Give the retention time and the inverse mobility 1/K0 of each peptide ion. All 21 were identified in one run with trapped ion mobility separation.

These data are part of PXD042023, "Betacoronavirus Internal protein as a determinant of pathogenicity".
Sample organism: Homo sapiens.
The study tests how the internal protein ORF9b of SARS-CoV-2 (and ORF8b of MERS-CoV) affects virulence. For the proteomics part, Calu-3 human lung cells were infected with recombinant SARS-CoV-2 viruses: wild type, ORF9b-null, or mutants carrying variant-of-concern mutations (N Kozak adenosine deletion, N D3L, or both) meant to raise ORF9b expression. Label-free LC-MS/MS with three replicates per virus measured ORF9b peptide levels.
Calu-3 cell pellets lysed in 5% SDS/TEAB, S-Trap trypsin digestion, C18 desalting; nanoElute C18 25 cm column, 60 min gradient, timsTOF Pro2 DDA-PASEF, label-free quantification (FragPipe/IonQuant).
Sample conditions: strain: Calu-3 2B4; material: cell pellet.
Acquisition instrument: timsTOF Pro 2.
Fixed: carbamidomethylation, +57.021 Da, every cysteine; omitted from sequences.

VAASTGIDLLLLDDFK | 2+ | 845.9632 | 53.2 min | 1.100
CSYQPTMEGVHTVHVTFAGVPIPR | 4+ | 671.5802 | 41.1 min | 0.934
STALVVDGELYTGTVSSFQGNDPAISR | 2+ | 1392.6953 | 46.0 min | 1.370
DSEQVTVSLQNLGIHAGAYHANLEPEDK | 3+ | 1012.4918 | 41.4 min | 1.123
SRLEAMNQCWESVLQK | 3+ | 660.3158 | 38.7 min | 0.832
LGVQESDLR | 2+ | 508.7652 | 22.7 min | 0.812
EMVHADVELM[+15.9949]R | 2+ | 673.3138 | 24.2 min | 0.939
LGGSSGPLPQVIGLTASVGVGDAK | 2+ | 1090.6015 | 48.5 min | 1.232
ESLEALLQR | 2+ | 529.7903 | 38.6 min | 0.858
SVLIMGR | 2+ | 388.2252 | 25.7 min | 0.751
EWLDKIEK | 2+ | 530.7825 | 26.9 min | 0.878
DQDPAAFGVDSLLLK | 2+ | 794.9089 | 49.3 min | 1.043
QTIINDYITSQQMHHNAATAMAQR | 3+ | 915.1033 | 33.4 min | 1.066
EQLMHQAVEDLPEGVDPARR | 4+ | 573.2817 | 34.3 min | 0.864
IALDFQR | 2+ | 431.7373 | 30.5 min | 0.774
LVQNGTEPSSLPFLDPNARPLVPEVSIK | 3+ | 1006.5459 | 49.3 min | 1.030
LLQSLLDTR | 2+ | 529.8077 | 37.6 min | 0.879
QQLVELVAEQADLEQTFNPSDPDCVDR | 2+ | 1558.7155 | 50.1 min | 1.469
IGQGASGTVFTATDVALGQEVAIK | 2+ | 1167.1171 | 46.0 min | 1.282
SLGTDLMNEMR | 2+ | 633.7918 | 39.7 min | 0.932
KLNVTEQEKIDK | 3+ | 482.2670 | 13.7 min | 0.779